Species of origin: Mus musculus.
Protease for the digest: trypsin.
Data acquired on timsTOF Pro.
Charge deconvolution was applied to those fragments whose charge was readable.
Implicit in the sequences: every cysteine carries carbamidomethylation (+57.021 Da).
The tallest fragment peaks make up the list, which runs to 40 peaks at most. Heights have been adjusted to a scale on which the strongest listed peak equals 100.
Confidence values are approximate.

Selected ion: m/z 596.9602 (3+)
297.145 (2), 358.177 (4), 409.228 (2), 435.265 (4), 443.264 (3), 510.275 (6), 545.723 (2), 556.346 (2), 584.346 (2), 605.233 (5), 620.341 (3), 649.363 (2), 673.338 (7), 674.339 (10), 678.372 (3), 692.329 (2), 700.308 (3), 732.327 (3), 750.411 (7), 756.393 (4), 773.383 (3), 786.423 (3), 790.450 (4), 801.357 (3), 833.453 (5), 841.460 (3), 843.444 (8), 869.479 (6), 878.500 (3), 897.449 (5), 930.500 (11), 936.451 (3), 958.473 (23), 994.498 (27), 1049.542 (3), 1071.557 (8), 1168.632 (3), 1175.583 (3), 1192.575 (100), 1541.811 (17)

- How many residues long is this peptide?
  Residues: 15.

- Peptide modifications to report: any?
  Yes, the peptide bears deamidation on N8.

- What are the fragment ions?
  y8: 958.47
y13: 1541.81
y7: 843.44
y9: 1071.56
y5: 673.34
y4: 510.28
b5: 605.23
PPY internal: 358.18
y6: 786.42
b6-18: 700.31
y3: 409.23
PPYIL internal: 584.35

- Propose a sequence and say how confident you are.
  CSPPYILN(+0.98)GIYTPHR (99%)